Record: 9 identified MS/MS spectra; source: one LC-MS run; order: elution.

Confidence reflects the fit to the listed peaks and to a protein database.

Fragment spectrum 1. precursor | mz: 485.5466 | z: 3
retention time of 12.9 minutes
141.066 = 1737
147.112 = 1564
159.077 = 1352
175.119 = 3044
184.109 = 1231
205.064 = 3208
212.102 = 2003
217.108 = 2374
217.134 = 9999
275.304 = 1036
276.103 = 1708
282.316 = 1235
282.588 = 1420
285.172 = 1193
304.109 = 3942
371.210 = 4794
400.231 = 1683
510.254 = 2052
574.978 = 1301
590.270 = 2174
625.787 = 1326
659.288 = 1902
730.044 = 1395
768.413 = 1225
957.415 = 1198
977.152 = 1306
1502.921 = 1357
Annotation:
b2-CH4SO: 141.066
y1: 175.119
b2: 205.064
b3-CH4SO: 212.102
b3: 276.103
y7++: 371.210
y3: 400.231
y9++: 510.254
y10++: 590.270
y11++: 625.787
Top candidate: M(ox)GAC(cam)YDGAGRPQR (0.99)

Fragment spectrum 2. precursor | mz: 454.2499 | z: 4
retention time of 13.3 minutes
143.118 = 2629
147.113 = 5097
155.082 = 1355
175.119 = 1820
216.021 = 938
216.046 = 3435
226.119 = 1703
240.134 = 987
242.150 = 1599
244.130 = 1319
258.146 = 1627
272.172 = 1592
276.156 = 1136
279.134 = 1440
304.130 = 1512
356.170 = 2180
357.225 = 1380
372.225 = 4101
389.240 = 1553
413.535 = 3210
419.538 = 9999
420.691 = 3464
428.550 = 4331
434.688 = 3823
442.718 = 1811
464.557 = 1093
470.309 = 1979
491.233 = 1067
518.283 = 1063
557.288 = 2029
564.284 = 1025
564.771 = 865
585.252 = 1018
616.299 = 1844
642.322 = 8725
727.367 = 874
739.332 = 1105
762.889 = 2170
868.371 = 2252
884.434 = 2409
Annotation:
y1: 175.119
y2: 272.172
b3: 357.225
b4: 470.309
y10++: 616.299
Top candidate: RTVIIHDRPDTTHPR (0.90)

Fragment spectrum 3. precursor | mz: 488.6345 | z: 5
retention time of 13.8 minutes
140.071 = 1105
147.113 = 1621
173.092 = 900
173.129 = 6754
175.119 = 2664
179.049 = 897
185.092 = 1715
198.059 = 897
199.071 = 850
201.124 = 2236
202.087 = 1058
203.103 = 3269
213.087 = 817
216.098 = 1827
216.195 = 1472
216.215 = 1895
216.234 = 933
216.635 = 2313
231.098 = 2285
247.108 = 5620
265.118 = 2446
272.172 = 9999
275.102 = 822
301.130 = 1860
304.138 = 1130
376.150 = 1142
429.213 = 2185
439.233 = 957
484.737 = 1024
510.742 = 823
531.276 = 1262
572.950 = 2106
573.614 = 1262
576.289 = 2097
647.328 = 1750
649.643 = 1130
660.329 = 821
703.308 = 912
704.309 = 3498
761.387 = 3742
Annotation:
y1: 175.119
a2: 265.118
b2-H2O: 275.102
b3-H2O: 376.150
y3: 439.233
y8++: 484.737
y15+++: 572.950
y4: 576.289
y5: 647.328
y17+++: 649.643
Top candidate: EYTVTEPERHGTAPSHAHTYR (0.90)

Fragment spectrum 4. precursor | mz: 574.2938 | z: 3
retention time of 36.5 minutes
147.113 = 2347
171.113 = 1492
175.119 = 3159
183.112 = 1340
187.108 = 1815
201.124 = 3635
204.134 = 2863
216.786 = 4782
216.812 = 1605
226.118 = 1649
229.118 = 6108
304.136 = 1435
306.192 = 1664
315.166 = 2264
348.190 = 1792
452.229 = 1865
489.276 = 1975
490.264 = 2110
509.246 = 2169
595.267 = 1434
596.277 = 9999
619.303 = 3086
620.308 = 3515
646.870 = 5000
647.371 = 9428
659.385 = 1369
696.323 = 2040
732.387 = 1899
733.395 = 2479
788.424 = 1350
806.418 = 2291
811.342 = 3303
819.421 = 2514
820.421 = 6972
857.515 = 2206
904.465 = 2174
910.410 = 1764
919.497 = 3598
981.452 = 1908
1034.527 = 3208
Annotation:
y1: 147.113
y2-NH3: 187.108
y2: 204.134
y3-H2O: 315.166
y5: 595.267
y6: 696.323
y7: 811.342
y8: 910.410
y9: 981.452
Top candidate: ARKPWTAVDTFDEGK (0.99)

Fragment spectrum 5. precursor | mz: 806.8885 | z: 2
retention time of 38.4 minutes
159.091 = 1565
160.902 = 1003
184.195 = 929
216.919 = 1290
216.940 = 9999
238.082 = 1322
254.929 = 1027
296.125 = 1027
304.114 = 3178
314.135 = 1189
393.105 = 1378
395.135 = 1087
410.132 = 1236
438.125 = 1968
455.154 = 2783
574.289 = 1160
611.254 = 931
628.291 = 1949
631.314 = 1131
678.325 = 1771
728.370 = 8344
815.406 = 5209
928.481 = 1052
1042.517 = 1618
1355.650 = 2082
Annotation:
W immonium: 159.091
PSE-H2O internal: 296.125
PSE internal: 314.135
y6: 574.289
PSENLS internal: 628.291
y7: 631.314
y14++: 678.325
y8: 728.370
y9: 815.406
y10: 928.481
y11: 1042.517
y14: 1355.650
Top candidate: WAPSENLSPGPGSTGR (0.90)

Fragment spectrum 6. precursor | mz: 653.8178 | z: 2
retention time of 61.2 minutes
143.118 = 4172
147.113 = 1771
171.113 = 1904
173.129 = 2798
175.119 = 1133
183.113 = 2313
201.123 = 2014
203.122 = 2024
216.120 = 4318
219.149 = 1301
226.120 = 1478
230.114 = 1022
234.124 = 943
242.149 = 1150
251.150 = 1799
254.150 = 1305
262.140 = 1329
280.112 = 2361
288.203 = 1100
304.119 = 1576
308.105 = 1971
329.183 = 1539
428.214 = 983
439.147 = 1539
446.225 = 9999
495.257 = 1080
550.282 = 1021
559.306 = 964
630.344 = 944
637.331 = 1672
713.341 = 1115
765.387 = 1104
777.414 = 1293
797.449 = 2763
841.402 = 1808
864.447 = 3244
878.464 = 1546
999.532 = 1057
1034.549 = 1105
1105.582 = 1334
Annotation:
y1: 175.119
a2: 280.112
y2: 288.203
b2: 308.105
b3: 439.147
y7: 797.449
y9: 999.532
Top candidate: C(cam)FMAPPVTDLR (0.99)
Probably mixed in: VTAGISFAIPSDK/2 at m/z 653.36, with y1 147.113, b2 201.123, y2 262.140, b4 329.183, y4 446.225, y5 559.306, y6 630.344, y7 777.414, y8 864.447, y10 1034.549

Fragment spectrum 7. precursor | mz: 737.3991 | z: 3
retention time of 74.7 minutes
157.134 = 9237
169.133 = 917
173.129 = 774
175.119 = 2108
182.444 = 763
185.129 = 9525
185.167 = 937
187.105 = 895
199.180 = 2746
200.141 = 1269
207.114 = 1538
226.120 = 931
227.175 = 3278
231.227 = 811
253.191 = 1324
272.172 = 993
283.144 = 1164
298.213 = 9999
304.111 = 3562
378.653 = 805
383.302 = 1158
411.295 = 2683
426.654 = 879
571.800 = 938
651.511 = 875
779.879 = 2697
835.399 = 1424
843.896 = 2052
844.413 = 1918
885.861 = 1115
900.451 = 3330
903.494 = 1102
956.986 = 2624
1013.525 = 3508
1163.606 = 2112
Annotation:
a2: 157.134
y1: 175.119
b2: 185.129
IL-CO internal: 199.180
IL internal: 227.175
b3: 298.213
a4: 383.302
b4: 411.295
y9++: 571.800
y13++: 779.879
y14-NH3++: 835.399
y14++: 843.896
y15++: 900.451
y16++: 956.986
y17++: 1013.525
Top candidate: AILLLQTAEDRDAYYVTVR (0.90)

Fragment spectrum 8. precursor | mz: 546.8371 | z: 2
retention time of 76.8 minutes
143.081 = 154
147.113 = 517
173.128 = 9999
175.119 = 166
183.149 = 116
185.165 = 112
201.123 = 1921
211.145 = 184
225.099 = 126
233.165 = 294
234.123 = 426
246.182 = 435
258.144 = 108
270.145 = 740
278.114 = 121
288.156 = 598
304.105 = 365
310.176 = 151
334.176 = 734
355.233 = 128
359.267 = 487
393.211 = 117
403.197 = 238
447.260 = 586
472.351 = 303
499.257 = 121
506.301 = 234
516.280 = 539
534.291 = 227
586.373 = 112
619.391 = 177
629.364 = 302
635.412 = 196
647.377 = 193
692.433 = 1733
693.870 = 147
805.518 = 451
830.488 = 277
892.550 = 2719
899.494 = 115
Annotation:
y1: 147.113
a2: 173.128
b2: 201.123
y2: 246.182
SIG internal: 258.144
b3-H2O: 270.145
b3: 288.156
IGY internal: 334.176
y3: 359.267
IGYL internal: 447.260
y4: 472.351
y5: 635.412
y6: 692.433
y7: 805.518
y8: 892.550
Top candidate: SISIGYLLVK (0.99)

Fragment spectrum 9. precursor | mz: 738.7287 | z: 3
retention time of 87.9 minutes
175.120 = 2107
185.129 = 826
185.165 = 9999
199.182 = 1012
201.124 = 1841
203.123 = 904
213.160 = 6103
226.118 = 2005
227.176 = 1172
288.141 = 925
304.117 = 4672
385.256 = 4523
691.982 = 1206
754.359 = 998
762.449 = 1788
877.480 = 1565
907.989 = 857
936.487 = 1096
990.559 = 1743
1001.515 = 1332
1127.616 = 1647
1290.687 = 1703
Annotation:
y1: 175.120
a2: 185.165
b2: 213.160
PQ internal: 226.118
y3: 385.256
y6: 762.449
y7: 877.480
y8: 990.559
y17++: 1001.515
y9: 1127.616
y10: 1290.687
Top candidate: LVMGGPQQLYHLDTYIPLR (0.90)

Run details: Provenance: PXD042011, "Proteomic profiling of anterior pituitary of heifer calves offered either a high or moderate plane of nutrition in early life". organism=Bos taurus. Experimental condition: material: anterior pituitary; treatment: high plane of nutrition; time: 21 weeks of age. Proteolysis: trypsin. MS2 spectra: HCD, acquired on Q Exactive HF.